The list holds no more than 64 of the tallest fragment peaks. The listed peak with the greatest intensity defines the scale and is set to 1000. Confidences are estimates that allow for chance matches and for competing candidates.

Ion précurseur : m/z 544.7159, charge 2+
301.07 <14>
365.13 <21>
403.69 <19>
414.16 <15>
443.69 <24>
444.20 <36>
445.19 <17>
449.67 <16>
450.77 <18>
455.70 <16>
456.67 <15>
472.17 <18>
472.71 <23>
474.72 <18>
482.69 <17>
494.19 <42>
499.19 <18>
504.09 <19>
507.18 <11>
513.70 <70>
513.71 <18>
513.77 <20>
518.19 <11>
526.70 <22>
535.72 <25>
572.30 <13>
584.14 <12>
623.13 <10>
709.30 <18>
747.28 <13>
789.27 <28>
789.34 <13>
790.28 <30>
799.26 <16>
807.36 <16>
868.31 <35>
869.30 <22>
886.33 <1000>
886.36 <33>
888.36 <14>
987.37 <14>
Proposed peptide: TTPY(+79.97)Y(+79.97)KR
Certainty: highly likely
Modifications: phosphorylation on Y4 and phosphorylation on Y5; Calculated monoisotopic mass: 1087.4141 Da; Explained intensity: 62%; Backbone bonds with an ion: 3 of 6; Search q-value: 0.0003; Protein: Pre-mRNA-splicing factor RBM22 (RBM22, Q9NW64); Position in protein: 153-159; Measured neutral mass: 1087.417 Da
Marked peaks: 494.19: y6++, 535.72: prec-H2O++, 789.27: y4, 869.30: y5-NH3, 886.33: y5, 987.37: y6

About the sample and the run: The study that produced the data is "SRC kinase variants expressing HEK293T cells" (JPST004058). The sample originates from Homo sapiens. The sample: strain: HEK293T; material: cell lysate; extract: TiO2 phosphopeptide enrichment. Proteins were subjected to digestion with trypsin.